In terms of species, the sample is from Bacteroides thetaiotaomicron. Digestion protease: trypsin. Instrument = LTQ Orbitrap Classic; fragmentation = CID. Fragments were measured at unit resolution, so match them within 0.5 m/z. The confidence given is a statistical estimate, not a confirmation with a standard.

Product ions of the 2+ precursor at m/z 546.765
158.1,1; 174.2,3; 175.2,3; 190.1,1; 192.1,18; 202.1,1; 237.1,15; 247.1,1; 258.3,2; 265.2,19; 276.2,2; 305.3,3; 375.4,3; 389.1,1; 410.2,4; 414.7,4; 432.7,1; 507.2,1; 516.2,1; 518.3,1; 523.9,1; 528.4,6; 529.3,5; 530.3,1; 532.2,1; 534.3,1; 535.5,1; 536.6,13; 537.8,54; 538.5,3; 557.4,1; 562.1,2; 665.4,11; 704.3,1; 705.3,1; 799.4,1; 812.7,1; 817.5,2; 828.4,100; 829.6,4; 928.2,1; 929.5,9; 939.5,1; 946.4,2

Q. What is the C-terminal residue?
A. Lysine [K].

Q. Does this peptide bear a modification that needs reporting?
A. No, there is none to report.

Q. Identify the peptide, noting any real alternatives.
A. {"YTYEFIEK": "confident"}

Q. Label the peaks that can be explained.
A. 276.2 [y2], 665.4 [y5], 828.4 [y6], 414.7 [y6++], 929.5 [y7], 265.2 [b2], 946.4 [b7], 410.2 [b3-H2O], 237.1 [a2], 537.8 [precursor-H2O++], 829.6 [y6 iso1]

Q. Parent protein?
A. Flavin reductase family protein (KQP59_22565, A0AA46UA24), residues 60 to 67; number of other genes with the same peptide: 6.

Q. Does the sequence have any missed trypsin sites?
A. There are none.

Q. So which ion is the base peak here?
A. That peak, m/z 828.4, is y6: the last 6 residues (YEFIEK), charge 1+.